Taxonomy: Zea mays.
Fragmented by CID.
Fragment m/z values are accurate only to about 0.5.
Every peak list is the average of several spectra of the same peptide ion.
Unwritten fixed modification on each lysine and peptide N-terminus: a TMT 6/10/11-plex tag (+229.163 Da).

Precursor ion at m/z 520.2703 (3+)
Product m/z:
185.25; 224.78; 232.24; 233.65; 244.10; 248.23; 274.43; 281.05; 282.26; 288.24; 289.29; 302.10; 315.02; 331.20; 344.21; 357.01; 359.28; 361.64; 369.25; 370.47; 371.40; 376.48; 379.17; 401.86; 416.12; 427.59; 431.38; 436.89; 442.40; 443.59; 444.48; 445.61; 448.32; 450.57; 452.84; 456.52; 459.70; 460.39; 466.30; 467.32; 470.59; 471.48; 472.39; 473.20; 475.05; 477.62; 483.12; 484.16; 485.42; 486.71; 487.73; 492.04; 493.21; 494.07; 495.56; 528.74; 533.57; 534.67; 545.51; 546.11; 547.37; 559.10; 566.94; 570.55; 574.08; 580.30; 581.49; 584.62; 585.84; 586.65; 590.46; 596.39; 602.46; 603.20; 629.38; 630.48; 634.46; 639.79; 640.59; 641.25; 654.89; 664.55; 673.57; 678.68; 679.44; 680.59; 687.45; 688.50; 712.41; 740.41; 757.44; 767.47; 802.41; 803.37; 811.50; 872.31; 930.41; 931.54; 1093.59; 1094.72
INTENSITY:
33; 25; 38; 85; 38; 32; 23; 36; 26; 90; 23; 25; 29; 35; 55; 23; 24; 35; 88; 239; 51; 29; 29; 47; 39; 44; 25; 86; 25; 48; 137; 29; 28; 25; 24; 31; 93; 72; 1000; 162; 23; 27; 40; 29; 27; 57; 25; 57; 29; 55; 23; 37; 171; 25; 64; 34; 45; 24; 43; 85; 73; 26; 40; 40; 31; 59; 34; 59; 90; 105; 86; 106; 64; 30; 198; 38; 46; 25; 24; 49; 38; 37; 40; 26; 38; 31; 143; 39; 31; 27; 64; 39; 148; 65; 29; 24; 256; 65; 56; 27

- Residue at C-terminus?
  Arginine, written R.

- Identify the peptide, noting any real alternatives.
  TLGWDQYPHGR, 0.99

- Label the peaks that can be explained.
  232.24 y_2, 233.65 y_4++, 331.20 b_1, 369.25 y_3, 436.89 y_7++, 444.48 b_2, 445.61 b_2 13C, 448.32 y_4-H2O, 466.30 y_4, 467.32 y_4 13C, 629.38 y_5, 630.48 y_5 13C, 687.45 b_4, 688.50 b_4 13C, 757.44 y_6, 802.41 b_5, 803.37 b_5 13C, 930.41 b_6, 931.54 b_6 13C, 1093.59 b_7, 1094.72 b_7 13C

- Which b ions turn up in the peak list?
  b1, b2, b4, b5, b6 and b7.

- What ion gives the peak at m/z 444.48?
  m/z: 444.48 | Ion: b_2 | Description: the first 2 residues (TL), charge 1+

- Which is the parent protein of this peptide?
  Methylenetetrahydrofolate reductase (NADH) 1 (Q9SE94), residues 343 to 353.